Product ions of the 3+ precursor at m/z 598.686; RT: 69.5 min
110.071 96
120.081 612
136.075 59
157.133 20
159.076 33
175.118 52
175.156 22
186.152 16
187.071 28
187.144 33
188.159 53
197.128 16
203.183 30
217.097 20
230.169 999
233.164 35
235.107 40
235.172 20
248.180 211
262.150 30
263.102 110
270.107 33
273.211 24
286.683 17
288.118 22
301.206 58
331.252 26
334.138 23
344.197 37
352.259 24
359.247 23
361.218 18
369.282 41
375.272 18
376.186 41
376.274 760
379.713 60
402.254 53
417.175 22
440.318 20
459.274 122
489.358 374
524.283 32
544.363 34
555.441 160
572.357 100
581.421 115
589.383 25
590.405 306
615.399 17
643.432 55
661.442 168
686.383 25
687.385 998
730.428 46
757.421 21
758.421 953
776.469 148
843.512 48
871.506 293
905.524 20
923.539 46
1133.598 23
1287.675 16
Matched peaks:
y1: 376.27
y2: 489.36
y3: 590.41
y4: 661.44
y5: 776.47
y6: 923.54
b1: 301.21
b2: 402.25
b3: 459.27
b4: 572.36
b5: 687.39
b6: 758.42
b7: 871.51
b9: 1133.60
y1-NH3: 359.25
y4-H2O: 643.43
y6-H2O: 905.52
b11-H2O: 1287.68
a1: 273.21
a4: 544.36
a6: 730.43
a7: 843.51
internal TG: 159.08
internal DA: 187.07
internal FD-CO: 235.11
internal FD: 263.10
internal DAT-H2O: 270.11
internal DAT: 288.12
internal FDA: 334.14
internal LFD: 376.19
F immonium: 120.08
cleaved tag: 230.17
Candidate sequences: {"[+229.1629]-ATGLDALFDATIK[+229.1629]": "secure, 99%"}
Modifications: a TMT 6/10/11-plex tag on the N-terminus and a TMT 6/10/11-plex tag on K13 | Calculated monoisotopic mass: 1793.0340 Da | Backbone bonds with an ion: 12 of 12 | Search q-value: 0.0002 | Precursor neutral mass: 1793.036 Da

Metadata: Enzyme: trypsin.